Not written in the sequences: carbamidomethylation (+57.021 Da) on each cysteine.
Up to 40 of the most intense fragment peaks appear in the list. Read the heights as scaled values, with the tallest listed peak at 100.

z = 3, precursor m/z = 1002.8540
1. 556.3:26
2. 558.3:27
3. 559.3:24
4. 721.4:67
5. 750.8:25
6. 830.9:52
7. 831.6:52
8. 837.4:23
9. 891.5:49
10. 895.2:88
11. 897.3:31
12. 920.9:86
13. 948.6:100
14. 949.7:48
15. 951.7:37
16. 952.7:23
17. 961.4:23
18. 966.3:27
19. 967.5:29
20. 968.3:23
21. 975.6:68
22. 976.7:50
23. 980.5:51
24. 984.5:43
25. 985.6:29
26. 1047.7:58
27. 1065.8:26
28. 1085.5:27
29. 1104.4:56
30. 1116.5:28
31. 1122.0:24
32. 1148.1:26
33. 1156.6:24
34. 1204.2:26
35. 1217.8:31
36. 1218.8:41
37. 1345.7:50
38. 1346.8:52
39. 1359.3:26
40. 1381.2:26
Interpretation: LM(+15.99)EPIYLVEIQCPEQVVGGIYGVLNR as its M+1 isotope
Est. probability: 85%
Competing matches: -
Theoretical neutral mass: 3004.5402 Da | Intensity explained: 58% | Backbone bonds with an ion: 13 of 25 | Source protein: Elongation factor 2 (EEF2, P13639) | Organism: Homo sapiens | Measured neutral mass: 3005.540 Da (M+1 peak)
Fragment ions:
948.6,y9
895.2,y16 2+
975.6,b8
721.4,y6
1047.7,y10
1104.4,b9
830.9,y15 2+
1346.8,b11 M+1
1345.7,b11
976.7,b8 M+1
891.5,y8
949.7,y9 M+1
951.7,y17 2+
1217.8,b10
558.3,y5
1065.8,y19 2+
1359.3,b24 2+
750.8,y14 2+
1122.0,y20 2+

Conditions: Sampled organism(s): Homo sapiens. Recorded for this sample: strain: U1 (HIV-1 infected promonocytic cell line); material: cell lysate, PMA-differentiated monocyte-derived macrophages; treatment: biotinylated cannabidiol bait; extract: streptavidin pull-down, high salt wash (TNE300 + 0.1% NP40). Protein digestion was performed with trypsin. For these measurements the instrument was Orbitrap Fusion and fragmentation was done by CID. Low-resolution MS/MS; allow 0.5 m/z on fragment masses.